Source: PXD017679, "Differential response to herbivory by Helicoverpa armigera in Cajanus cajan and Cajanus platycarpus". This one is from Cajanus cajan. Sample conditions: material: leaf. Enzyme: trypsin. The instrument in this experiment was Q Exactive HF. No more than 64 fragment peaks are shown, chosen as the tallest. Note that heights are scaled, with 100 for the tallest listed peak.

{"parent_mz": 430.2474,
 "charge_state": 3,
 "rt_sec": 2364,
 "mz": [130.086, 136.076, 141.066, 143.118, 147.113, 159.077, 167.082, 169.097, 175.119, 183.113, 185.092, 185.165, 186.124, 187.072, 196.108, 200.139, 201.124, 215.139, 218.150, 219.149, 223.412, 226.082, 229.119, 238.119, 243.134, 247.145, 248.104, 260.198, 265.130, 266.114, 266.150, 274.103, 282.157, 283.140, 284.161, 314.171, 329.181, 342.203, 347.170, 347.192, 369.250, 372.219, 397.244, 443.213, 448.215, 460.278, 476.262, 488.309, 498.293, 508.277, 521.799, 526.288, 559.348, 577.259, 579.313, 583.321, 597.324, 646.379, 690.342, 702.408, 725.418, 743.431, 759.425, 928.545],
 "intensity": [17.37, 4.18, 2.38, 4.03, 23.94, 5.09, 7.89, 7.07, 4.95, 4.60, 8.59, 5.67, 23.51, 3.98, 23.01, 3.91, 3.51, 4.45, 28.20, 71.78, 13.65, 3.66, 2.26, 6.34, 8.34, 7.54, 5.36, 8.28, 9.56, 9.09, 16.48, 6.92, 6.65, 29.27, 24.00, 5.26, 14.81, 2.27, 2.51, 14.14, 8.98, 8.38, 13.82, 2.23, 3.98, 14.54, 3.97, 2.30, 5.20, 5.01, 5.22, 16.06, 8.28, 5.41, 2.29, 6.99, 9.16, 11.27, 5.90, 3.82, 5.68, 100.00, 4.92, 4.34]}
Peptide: FVNGKPSVIEAK, 99%
Theoretical neutral mass: 1287.7187 Da
Error: +1.3 ppm
Explained intensity: 68%
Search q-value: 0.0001
Source protein: Photosystem II reaction center Psb28 protein (KK1_006790, A0A151U470)
Species: Cajanus cajan
Precursor neutral mass: 1287.720 Da
Explained peaks: y7 743.43, a2 219.15, y2 218.15, PSV internal 284.16, y1 147.11, GK internal 186.12, y1-NH3 130.09, PSV-H2O internal 266.15, PSVIE internal 526.29, y3-H2O 329.18, y4 460.28, y3 347.19, PSVI internal 397.24, y6 646.38, PSVIEA internal 597.32, PS internal 185.09, y7^2+ 372.22, IE internal 243.13, y5 559.35, PS-H2O internal 167.08, b2 247.15, y7-H2O 725.42, IEA internal 314.17, y10^2+ 521.80, IE-CO internal 215.14, y9 928.55, y2-H2O 200.14, y2-NH3 201.12, VIE internal 342.20